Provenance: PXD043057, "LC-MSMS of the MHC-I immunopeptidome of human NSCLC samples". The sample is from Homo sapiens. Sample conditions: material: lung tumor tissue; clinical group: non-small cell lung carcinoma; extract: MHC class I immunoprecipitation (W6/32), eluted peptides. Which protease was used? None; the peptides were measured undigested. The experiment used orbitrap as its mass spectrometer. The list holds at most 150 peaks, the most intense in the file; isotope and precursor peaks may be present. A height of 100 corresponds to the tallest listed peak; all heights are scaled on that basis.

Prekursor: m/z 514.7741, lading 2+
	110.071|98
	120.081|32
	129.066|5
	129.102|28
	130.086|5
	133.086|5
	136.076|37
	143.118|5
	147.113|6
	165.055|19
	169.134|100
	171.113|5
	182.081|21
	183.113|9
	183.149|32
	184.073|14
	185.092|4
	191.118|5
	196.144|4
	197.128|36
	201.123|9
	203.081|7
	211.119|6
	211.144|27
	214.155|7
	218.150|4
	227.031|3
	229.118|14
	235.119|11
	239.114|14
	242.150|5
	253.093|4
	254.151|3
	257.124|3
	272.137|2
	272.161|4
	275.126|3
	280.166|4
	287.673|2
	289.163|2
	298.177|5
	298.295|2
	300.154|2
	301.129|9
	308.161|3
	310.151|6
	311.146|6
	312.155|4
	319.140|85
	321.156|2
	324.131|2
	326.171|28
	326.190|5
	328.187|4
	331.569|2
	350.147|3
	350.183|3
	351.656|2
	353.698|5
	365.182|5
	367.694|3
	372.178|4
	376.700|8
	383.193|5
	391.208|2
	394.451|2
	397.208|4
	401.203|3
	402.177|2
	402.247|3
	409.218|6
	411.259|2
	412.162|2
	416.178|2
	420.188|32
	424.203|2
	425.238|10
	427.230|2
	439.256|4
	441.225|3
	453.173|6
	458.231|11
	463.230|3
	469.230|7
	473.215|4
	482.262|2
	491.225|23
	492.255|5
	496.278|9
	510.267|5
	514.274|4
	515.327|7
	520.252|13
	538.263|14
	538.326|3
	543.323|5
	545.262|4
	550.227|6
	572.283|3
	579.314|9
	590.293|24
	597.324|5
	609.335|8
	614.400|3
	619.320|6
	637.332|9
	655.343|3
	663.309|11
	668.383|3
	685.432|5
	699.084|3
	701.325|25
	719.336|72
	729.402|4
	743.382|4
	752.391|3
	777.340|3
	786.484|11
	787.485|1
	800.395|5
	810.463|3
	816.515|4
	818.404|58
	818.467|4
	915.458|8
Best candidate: LPVEVATHY (prob. 99%)
Molecular formula: C48H73N11O14
Error: -0.2 ppm
Share of listed intensity explained: 65%
Backbone bonds with an ion: 8 of 8
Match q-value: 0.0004
Protein's organism: Homo sapiens
Precursor neutral mass: 1027.534 Da
Residues the ladder does not order: none
Ion assignments: 169.13 [internal PV-CO]; 110.07 [H immonium]; 319.14 [y2]; 719.34 [y6]; 818.40 [y7]; 136.08 [Y immonium]; 197.13 [internal PV]; 183.15 [a2]; 420.19 [y3]; 326.17 [internal PVE]; 211.14 [b2]; 701.33 [y6-H2O]; 590.29 [y5]; 491.23 [y4]; 182.08 [y1]; 229.12 [internal VE]; 239.11 [internal TH]; 458.23 [y8++]; 425.24 [internal PVEV]; 496.28 [internal PVEVA]; 201.12 [internal VE-CO]; 301.13 [y2-H2O]; 915.46 [y8]; 310.15 [internal ATH]; 409.22 [internal VATH]; 211.12 [internal TH-CO]; 143.12 [internal VA-CO]; 800.40 [y7-H2O]; 171.11 [internal VA]; 597.32 [internal PVEVAT]; 272.16 [internal VAT]; 439.26 [b4]; 328.19 [internal VEV]; 473.22 [y4-H2O]; 572.28 [y5-H2O]; 401.20 [internal EVAT]; 254.15 [internal VAT-H2O]; 538.33 [b5]; 308.16 [internal PVE-H2O]; 300.15 [internal EVA]; 411.26 [a4]; 402.18 [y3-H2O]